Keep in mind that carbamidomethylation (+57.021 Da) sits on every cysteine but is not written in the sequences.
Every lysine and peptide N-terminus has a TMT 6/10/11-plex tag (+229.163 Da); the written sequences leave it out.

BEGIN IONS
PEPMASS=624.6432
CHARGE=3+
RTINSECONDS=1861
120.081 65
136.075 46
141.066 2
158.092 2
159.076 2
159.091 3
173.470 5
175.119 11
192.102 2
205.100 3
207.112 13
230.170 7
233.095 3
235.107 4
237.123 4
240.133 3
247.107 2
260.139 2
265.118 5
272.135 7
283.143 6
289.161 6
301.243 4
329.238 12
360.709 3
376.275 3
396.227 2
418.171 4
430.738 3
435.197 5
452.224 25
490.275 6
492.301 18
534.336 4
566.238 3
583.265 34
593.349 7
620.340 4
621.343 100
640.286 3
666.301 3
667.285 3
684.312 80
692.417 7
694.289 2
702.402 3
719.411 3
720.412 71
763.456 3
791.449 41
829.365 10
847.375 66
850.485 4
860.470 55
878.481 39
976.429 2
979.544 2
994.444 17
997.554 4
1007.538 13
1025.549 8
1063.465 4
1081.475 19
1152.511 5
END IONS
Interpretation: VYEVASFYTMYNR [almost certain]
Mods: only the fixed ones
Calculated monoisotopic mass: 1870.9127 Da
Precursor error: -2.6 ppm
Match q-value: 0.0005
From protein: Uncharacterized protein (CTHT_0052320, G0SDM6)
Location: 175-187
Species: Chaetomium thermophilum
Neutral mass: 1870.908 Da
Stretches of unproven order: none
Assigned peaks: y1 at 175.119, y2 at 289.161, y3 at 452.224, y4 at 583.265, y5 at 684.312, y6 at 847.375, y7 at 994.444, y8 at 1081.475, y9 at 1152.511, b1 at 329.238, b2 at 492.301, b3 at 621.343, b4 at 720.412, b5 at 791.449, b6 at 878.481, b7 at 1025.549, y1-NH3 at 158.092, y2-NH3 at 272.135, y3-NH3 at 435.197, y4-NH3 at 566.238, y5-H2O at 666.301, y5-NH3 at 667.285, y6-H2O at 829.365, y7-H2O at 976.429, y8-H2O at 1063.465, b4-H2O at 702.402, b6-H2O at 860.470, b7-H2O at 1007.538, a1 at 301.243, a3 at 593.349, a4 at 692.417, a5 at 763.456, a6 at 850.485, a7 at 997.554, AS-H2O internal at 141.066, AS internal at 159.076, TM-CO internal at 205.100, SF-CO internal at 207.112, TM internal at 233.095, SF internal at 235.107, YT-CO internal at 237.123, YT-H2O internal at 247.107, YT internal at 265.118, imm. F at 120.081, imm. Y at 136.075, whole tag at 230.170

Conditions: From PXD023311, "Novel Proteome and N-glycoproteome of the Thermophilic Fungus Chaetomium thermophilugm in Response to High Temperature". In terms of species, the sample is from Thermochaetoides thermophila. Conditions of this sample: strain: CGMCC 3.17990; material: mycelium; medium: CCM medium; time: 3 days growth; temperature: 30, 50 and 55 °C mixed in one TMT set; fraction: 5. Protease used: trypsin. Fragmentation was carried out by HCD, with Q Exactive Plus as the instrument.